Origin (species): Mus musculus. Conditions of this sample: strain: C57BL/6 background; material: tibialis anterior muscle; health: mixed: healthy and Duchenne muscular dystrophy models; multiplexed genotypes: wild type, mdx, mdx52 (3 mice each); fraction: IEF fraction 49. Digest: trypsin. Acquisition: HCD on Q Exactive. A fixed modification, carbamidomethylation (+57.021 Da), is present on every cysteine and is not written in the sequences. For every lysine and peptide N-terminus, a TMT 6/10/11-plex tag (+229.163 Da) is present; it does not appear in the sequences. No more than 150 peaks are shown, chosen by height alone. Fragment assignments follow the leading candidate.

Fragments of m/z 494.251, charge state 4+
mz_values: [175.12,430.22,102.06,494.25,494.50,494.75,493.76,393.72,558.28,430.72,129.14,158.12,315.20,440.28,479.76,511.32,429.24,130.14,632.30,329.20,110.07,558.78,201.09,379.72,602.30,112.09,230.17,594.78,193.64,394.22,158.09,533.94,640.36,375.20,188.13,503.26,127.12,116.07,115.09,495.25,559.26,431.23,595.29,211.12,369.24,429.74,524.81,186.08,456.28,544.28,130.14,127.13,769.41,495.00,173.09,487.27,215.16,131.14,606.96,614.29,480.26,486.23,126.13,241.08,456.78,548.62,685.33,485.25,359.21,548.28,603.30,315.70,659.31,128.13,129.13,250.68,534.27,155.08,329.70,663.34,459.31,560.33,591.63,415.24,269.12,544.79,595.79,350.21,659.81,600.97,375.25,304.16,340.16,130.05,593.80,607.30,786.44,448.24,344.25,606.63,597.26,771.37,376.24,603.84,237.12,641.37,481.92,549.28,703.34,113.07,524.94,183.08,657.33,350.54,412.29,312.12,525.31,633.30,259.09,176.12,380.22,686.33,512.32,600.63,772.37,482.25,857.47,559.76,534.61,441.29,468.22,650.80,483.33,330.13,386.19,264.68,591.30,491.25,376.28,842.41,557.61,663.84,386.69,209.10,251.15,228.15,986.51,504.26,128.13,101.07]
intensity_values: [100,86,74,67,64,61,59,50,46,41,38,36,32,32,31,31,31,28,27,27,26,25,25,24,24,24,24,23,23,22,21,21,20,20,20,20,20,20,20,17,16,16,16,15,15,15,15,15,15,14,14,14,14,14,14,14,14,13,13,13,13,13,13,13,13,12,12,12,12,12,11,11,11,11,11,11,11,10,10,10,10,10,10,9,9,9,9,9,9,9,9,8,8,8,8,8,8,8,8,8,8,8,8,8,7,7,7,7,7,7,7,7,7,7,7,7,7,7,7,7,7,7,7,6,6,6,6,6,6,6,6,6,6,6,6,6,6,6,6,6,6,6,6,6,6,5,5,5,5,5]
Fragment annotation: 175.12 = y(1) | 304.16 = y(2) | 375.20 = y(3) | 503.26 = y(4) | 632.30 = y(5) | 430.22 = y(7)^2 | 559.26 = y(9)^2 | 594.78 = y(10)^2 | 659.31 = y(11)^2 | 193.64 = b(1)^2 | 264.68 = b(3)^2 | 329.20 = b(4)^2 | 786.44 = b(5) | 393.72 = b(5)^2 | 857.47 = b(6) | 429.24 = b(6)^2 | 986.51 = b(7) | 558.28 = b(8)^2 | 593.80 = b(9)^2 | 448.24 = b(10)^3 | 491.25 = b(11)^3 | 533.94 = b(12)^3 | 557.61 = b(13)^3 | 600.63 = b(14)^3 | 158.09 = y(1)-NH3 | 485.25 = y(4)-H2O | 486.23 = y(4)-NH3 | 614.29 = y(5)-H2O | 771.37 = y(6)-NH3 | 386.19 = y(6)-NH3^2 | 842.41 = y(7)-NH3 | 440.28 = b(2)-NH3 | 511.32 = b(3)-NH3 | 640.36 = b(4)-NH3 | 769.41 = b(5)-NH3 | 549.28 = b(8)-H2O^2 | 663.34 = b(10)-NH3^2 | 494.25 = parent^4 | 173.09 = internal AE-CO | 183.08 = internal AE-H2O | 201.09 = internal AE | 228.15 = internal AR | 241.08 = internal EE-H2O | 259.09 = internal EE | 312.12 = internal AEE-H2O | 330.13 = internal AEE | 101.07 = imm(Q) | 102.06 = imm(E) | 112.09 = imm(R-NH3) | 230.17 = whole tag | 126.13 = reporter | 127.12 = reporter | 127.13 = reporter | 128.13 = reporter | 128.13 = reporter | 129.13 = reporter | 129.14 = reporter | 130.14 = reporter | 130.14 = reporter | 131.14 = reporter | 176.12 = y(1) 13C | 329.70 = b(4)^2 13C | 386.69 = y(6)-NH3^2 13C | 394.22 = b(5)^2 13C | 429.74 = b(6)^2 13C | 430.72 = y(7)^2 13C | 431.23 = y(7)^2 13C2 | 441.29 = b(2)-NH3 13C | 494.50 = parent^4 13C | 494.75 = parent^4 13C2 | 495.00 = parent^4 13C3 | 504.26 = y(4) 13C | 512.32 = b(3)-NH3 13C | 534.27 = b(12)^3 13C | 534.61 = b(12)^3 13C2 | 558.78 = b(8)^2 13C | 559.76 = y(9)^2 13C | 595.29 = y(10)^2 13C | 595.79 = y(10)^2 13C2 | 600.97 = b(14)^3 13C | 633.30 = y(5) 13C | 641.37 = b(4)-NH3 13C | 659.81 = y(11)^2 13C | 663.84 = b(10)-NH3^2 13C | 772.37 = y(6)-NH3 13C
Candidate: RAAEEAEEAREQAER
Certainty: 99%
Calculated monoisotopic mass: 1972.9765 Da | Explained intensity: 66% | Bonds covered: 13 of 14 | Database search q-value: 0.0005 | Source protein: Plectin (Plec, Q9QXS1) | Location: 2233-2247 | Taxon: Mus musculus | Measured neutral mass: 1972.975 Da